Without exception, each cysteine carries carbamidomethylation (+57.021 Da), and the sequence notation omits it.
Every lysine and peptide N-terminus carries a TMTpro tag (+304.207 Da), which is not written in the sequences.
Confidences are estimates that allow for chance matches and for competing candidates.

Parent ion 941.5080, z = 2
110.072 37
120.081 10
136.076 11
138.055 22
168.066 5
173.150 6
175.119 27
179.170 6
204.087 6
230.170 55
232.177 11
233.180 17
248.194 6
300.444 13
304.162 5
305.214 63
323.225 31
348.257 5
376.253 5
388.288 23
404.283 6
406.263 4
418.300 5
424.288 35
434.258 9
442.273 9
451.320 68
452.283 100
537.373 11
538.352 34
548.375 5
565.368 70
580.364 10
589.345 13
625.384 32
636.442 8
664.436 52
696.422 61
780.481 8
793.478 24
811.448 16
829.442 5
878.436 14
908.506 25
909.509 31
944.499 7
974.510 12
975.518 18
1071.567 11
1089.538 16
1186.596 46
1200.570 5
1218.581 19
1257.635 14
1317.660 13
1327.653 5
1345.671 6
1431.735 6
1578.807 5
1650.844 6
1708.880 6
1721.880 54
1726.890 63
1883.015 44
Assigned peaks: 451.320 = y1; 538.352 = y2; 625.384 = y3; 696.422 = y4; 811.448 = y5; 974.510 = y6; 1089.538 = y7; 1218.581 = y8; 1317.660 = y9; 452.283 = b1; 565.368 = b2; 664.436 = b3; 793.478 = b4; 908.506 = b5; 1071.567 = b6; 1186.596 = b7; 1257.635 = b8; 1200.570 = y8-18; 424.288 = a1; 537.373 = a2; 636.442 = a3; 120.081 = immonium F; 136.076 = immonium Y; 305.214 = intact tag
Proposed peptide: FLVEDYDASSK
Probability: 0.99
Could also be: none
Molecular formula: C73[13C]14H134N14[15N]4O27
Calculated monoisotopic mass: 1881.0017 Da
Precursor error: -0.1 ppm
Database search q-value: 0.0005
From protein: 1-phosphatidylinositol 4,5-bisphosphate phosphodiesterase delta-1 (PLCD1, P51178)
Position in protein: 702-712
Stretches of unproven order: none

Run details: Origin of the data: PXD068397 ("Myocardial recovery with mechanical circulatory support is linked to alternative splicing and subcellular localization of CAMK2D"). The sample was taken from Homo sapiens. For digestion, trypsin was used. Note that the instrument was Q Exactive HF-X. The peak lists were processed by MaxQuant, which moves fragments of known charge to their 1+ m/z.